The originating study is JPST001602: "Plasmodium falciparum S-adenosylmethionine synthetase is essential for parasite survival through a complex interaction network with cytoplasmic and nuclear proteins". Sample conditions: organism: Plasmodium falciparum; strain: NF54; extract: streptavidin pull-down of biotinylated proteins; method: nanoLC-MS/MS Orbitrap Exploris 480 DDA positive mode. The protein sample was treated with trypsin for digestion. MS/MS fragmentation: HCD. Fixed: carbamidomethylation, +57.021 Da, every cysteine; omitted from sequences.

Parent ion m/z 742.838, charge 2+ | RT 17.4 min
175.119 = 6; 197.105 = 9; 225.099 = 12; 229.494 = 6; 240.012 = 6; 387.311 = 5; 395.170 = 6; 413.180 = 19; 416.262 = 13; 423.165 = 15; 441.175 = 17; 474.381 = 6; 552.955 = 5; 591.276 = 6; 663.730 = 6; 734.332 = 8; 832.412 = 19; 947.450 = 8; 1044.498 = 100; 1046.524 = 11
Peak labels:
175.119,y1
197.105,internal SH-CO
225.099,internal SH
413.180,b8 2+
416.262,y3
423.165,b4-H2O
441.175,b4
591.276,y10 2+
734.332,p-NH3 2+
832.412,y7
947.450,y8
1044.498,y9
What it could be: {"SESHPDATEDLQR": "confident, 99%"}
Mods: none
Calculated monoisotopic mass: 1483.6539 Da
Explained intensity: 82%
Observed mass: 1483.661 Da
Termini: one end was not made by the enzyme